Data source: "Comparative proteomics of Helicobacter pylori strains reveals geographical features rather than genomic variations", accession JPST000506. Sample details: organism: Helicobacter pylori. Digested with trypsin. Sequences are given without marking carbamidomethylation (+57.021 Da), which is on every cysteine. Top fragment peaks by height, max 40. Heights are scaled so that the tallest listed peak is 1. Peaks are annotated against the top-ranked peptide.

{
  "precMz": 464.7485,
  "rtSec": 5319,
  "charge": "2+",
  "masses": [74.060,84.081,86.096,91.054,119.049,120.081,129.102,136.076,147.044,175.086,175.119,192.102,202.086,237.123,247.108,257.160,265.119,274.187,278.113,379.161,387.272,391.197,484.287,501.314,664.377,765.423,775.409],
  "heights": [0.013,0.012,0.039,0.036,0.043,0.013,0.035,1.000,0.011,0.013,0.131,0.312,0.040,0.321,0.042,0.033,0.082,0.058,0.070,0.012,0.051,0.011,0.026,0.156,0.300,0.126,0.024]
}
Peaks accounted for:
y1 175.119
y2 274.187
y3 387.272
y4 501.314
y5 664.377
y6 765.423
b2 265.119
y2-NH3 257.160
y4-NH3 484.287
b2-H2O 247.108
a2 237.123
internal YN 278.113
internal TYN 379.161
internal YNI 391.197
imm T 74.060
imm L/I 86.096
imm Y 136.076
Top hit: YTYNIVR
Estimated confidence: 0.99
Modifications: none
Calculated monoisotopic mass: 927.4814 Da
Explained intensity: 82%
Protein: Small ribosomal subunit protein uS2 (rpsB, P56009)
Location: 50-56
Species: Helicobacter pylori
Stretches of unproven order: none